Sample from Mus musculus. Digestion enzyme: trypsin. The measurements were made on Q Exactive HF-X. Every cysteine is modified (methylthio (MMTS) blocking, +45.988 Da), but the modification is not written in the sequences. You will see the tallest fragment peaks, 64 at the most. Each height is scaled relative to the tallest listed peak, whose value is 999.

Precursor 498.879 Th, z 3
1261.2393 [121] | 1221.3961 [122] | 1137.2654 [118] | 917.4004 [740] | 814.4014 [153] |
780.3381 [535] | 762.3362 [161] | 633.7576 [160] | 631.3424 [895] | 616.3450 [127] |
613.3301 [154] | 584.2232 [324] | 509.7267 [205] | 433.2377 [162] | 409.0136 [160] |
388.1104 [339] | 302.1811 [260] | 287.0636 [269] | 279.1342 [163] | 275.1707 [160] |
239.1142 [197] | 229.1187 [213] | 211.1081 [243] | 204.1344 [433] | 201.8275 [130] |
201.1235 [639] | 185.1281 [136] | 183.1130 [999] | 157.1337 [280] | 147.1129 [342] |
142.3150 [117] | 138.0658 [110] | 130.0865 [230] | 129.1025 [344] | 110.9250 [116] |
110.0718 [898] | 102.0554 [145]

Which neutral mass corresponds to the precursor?
Applying (m/z − 1.00728) × 3 yields 1493.615 Da.

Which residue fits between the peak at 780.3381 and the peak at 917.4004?
A difference of 137.0623 is observed; it matches histidine (H), residue mass 137.0589.

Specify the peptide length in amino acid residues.
A total of 14 residues.

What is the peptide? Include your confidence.
EVVCTHCPTGTAGK [99%]

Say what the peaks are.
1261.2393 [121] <?> | 1221.3961 [122] <?> | 1137.2654 [118] <?> | 917.4004 [740] <y9> | 814.4014 [153] <?> |
780.3381 [535] <y8> | 762.3362 [161] <y8-H2O> | 633.7576 [160] <y12^2> | 631.3424 [895] <y7> | 616.3450 [127] <?> |
613.3301 [154] <y7-H2O> | 584.2232 [324] <y11^2> | 509.7267 [205] <y10^2> | 433.2377 [162] <y5> | 409.0136 [160] <?> |
388.1104 [339] <int(CTH)> | 302.1811 [260] <?> | 287.0636 [269] <int(HC)> | 279.1342 [163] <?> | 275.1707 [160] <y3> |
239.1142 [197] <int(TH)> | 229.1187 [213] <b2> | 211.1081 [243] <b2-H2O> | 204.1344 [433] <y2> | 201.8275 [130] <?> |
201.1235 [639] <a2> | 185.1281 [136] <?> | 183.1130 [999] <?> | 157.1337 [280] <?> | 147.1129 [342] <y1> |
142.3150 [117] <?> | 138.0658 [110] <?> | 130.0865 [230] <y1-NH3> | 129.1025 [344] <y1-H2O> | 110.9250 [116] <?> |
110.0718 [898] <Imm-H> | 102.0554 [145] <a1>

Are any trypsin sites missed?
It has none.

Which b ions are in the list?
b2.

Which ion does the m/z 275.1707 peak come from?
What appears at m/z 275.1707 is y3, namely the last 3 residues (AGK), charge 1+.